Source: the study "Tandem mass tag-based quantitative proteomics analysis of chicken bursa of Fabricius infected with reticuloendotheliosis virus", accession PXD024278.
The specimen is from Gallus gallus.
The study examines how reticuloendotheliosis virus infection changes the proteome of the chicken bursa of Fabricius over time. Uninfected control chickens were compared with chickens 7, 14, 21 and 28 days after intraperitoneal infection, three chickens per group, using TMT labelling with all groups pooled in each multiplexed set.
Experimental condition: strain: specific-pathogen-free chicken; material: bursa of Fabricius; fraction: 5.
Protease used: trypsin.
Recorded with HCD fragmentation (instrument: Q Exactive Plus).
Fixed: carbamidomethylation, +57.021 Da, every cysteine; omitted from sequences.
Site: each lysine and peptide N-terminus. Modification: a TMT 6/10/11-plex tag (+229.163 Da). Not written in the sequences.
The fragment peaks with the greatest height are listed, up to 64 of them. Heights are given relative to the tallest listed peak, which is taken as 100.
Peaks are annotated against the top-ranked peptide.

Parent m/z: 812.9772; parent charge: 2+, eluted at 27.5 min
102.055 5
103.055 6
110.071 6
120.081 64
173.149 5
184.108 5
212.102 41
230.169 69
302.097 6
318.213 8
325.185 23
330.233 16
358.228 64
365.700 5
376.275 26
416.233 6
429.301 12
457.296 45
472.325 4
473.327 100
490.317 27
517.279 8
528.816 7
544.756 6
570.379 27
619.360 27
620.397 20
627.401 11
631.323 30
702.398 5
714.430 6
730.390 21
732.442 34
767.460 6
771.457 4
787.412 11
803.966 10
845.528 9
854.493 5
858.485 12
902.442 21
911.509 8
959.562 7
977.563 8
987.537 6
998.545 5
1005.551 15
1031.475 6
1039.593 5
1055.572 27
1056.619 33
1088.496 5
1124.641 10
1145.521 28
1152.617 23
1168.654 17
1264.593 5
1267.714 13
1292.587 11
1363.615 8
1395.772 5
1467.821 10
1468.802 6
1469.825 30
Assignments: 376.275 is y1 +K, 473.327 is y2 +P, 620.397 is y3 +F, 767.460 is y4 +F, 854.493 is y5 +S, 911.509 is y6 +G, 998.545 is y7 +S, 1055.572 is y8 +G, 1168.654 is y9 +I, 1267.714 is y10 +V, 358.228 is b1 +Q, 457.296 is b2 +V, 570.379 is b3 +I, 627.401 is b4 +G, 714.430 is b5 +S, 771.457 is b6 +G, 858.485 is b7 +S, 1005.551 is b8 +F, 1152.617 is b9 +F, 987.537 is b8-H2O, 330.233 is a1, 429.301 is a2, 977.563 is a8, 803.966 is p-H2O 2+, 120.081 is imm. F, 230.169 is whole tag
Sequences that fit:
1. QVIGSGSFFPK | 0.99
Modifications: only the fixed ones
Chemical formula: C71[13C]8H123N15[15N]2O19
Error: +0.5 ppm
Matched intensity: 56%
Cleavages seen: 10 of 10
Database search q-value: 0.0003
Taxon: Gallus gallus
Residues whose order the peaks leave open: none